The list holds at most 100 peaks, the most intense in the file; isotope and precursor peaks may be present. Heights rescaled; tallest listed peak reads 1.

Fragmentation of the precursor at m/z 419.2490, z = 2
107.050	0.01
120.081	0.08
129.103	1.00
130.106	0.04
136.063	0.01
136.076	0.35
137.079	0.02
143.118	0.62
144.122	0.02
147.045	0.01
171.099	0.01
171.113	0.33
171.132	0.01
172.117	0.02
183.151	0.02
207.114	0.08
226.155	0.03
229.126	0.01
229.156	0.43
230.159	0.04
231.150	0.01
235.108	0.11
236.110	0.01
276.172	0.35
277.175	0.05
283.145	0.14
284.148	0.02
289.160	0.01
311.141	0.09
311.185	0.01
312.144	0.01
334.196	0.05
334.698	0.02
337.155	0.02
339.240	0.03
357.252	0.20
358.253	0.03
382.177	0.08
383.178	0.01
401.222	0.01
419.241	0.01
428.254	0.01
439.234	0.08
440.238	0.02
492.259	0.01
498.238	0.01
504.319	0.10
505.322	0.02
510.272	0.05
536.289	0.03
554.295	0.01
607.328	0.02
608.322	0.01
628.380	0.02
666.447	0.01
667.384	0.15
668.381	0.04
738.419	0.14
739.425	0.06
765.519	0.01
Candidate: VAYFKPI, very high
Calculated monoisotopic mass: 836.4796 Da; Precursor mass error: +4.6 ppm; Share of listed intensity explained: 75%; Backbone bonds with an ion: 5 of 6; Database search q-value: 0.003; From protein: DRTGG domain-containing protein (SAMN02745219_01242, A0A1M6EMC6); Residues: 32-38; Peptide ends: one end was not made by the enzyme; Order not fixed by the main ion series: P6-I7
Matched peaks:
229.156 → y2+
357.252 → y3+
504.319 → y4+
667.384 → y5+
334.196 → y5++
738.419 → y6+
171.113 → b2+
339.240 → y3-H2O+
143.118 → a2+
207.114 → int. AY-CO
226.155 → int. KP
235.108 → int. AY
276.172 → int. FK
283.145 → int. YF-CO
311.141 → int. YF
382.177 → int. AYF
439.234 → int. YFK
510.272 → int. AYFK
536.289 → int. YFKP
120.081 → immonium F
136.076 → immonium Y
137.079 → immonium Y iso1
144.122 → a2+ iso1
172.117 → b2+ iso1
230.159 → y2+ iso1
236.110 → int. AY iso1
277.175 → int. FK iso1
284.148 → int. YF-CO iso1
312.144 → int. YF iso1
334.698 → y5++ iso1
358.253 → y3+ iso1
383.178 → int. AYF iso1
440.238 → int. YFK iso1
505.322 → y4+ iso1
668.381 → y5+ iso1
739.425 → y6+ iso1

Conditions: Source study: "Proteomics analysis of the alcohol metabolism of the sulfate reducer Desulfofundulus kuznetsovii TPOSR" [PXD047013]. The sample under study is from Desulfofundulus sp. TPOSR. Recorded for this sample: strain: TPOSR (DSM 110707); genome: GCF_011393055.1; material: cells; treatment: lactate (20 mM) as electron donor; time: mid-exponential phase. Proteins were cut into peptides with trypsin. For these measurements the instrument was Orbitrap Exploris 480 and fragmentation was done by HCD.